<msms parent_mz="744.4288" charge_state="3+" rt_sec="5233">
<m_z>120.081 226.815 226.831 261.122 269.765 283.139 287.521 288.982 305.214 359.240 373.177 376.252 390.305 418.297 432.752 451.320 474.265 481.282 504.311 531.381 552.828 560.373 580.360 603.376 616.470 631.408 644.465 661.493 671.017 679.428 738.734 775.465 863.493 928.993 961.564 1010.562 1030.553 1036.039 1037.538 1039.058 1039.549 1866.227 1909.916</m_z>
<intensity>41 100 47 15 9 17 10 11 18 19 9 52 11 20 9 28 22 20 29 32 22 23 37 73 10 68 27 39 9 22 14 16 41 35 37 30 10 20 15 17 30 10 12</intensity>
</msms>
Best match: (tmtpro)-AQVPYFFLPGGAVEK(tmtpro)
Posterior probability: 0.99
Modified residues: a TMTpro tag on the N-terminus and a TMTpro tag on K15
Calculated monoisotopic mass: 2230.2647 Da
Matched intensity: 40%
Cleavages seen: 10 of 14
Source protein: tRNA-specific adenosine deaminase (tadA, Q6MR63)
Location: 188-202
Organism: Bdellovibrio bacteriovorus
Neutral mass: 2230.265 Da
Peak annotations:
imm F 120.081
internal-PGGA 283.139
cleaved tag 305.214
b1 376.252
y6^2 432.752
y1 451.320
y7^2 481.282
b2 504.311
y2 580.360
b3 603.376
y3 679.428
b5 863.493
y7 961.564
b6 1010.562

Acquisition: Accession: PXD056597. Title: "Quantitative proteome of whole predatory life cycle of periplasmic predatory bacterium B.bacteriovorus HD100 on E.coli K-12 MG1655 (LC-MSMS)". The material is from Bdellovibrio bacteriovorus HD100. Sample conditions: strain: HD100 and K-12 MG1655; material: cell pellet; genotype: wild type; medium: Ca/HEPES buffer. The digestion used trypsin. Note that the instrument was Orbitrap Fusion Lumos.